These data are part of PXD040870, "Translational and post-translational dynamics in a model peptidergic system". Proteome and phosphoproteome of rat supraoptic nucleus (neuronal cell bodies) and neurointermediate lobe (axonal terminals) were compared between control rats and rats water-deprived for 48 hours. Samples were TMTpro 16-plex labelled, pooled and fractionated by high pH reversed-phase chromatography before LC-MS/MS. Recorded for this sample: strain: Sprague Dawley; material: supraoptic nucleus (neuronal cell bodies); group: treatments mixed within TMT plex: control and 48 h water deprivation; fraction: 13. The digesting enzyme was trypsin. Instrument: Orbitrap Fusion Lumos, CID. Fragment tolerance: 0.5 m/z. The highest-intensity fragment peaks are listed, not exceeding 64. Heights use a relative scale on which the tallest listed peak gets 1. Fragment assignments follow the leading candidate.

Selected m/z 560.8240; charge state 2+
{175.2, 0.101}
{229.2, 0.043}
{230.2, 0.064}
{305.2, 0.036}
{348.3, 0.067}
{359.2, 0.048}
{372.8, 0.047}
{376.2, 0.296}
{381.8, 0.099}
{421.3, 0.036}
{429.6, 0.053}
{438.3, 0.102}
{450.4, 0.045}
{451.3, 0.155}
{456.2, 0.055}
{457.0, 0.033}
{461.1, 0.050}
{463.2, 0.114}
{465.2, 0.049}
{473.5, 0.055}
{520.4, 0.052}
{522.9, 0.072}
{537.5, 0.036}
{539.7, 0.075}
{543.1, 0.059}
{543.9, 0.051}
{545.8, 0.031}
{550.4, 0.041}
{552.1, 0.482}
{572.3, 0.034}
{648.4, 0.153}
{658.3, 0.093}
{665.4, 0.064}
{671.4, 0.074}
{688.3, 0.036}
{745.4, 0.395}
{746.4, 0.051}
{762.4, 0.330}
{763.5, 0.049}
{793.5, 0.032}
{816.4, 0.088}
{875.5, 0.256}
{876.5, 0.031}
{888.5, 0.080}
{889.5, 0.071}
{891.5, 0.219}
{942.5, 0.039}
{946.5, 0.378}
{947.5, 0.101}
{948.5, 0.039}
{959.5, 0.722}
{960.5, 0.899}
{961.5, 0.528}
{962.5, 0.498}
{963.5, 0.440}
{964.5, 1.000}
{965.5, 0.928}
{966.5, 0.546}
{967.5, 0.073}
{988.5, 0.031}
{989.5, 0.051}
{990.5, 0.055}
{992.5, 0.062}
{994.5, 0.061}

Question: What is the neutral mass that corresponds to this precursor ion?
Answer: Neutral mass = 2 × (m/z − 1.00728) = 1119.633 Da.

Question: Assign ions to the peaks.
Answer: precursor-H2O++ = 552.1, y_7 = 745.4, b_7 = 946.5, b_5 = 762.4, b_1 = 376.2, b_6 = 875.5, b_4 = 648.4, b_2 = 463.2, y_1 = 175.2, b_7 13C = 947.5, y_6 = 658.3, a_1 = 348.3, y_4-NH3 = 456.2, b_3 = 520.4, y_7 13C = 746.4, b_5 13C = 763.5, y_3 = 359.2, y_2-NH3 = 229.2, b_6 13C = 876.5

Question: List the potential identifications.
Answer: [TMTpro]-ASGQNLAR
How sure: high
Other possibilities: nothing close

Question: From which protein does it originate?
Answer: Cytosol aminopeptidase (Lap3, Q68FS4), residues 193 to 200.

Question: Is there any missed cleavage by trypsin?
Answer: Zero missed sites.

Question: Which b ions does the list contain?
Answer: b1, b2, b3, b4, b5, b6 and b7.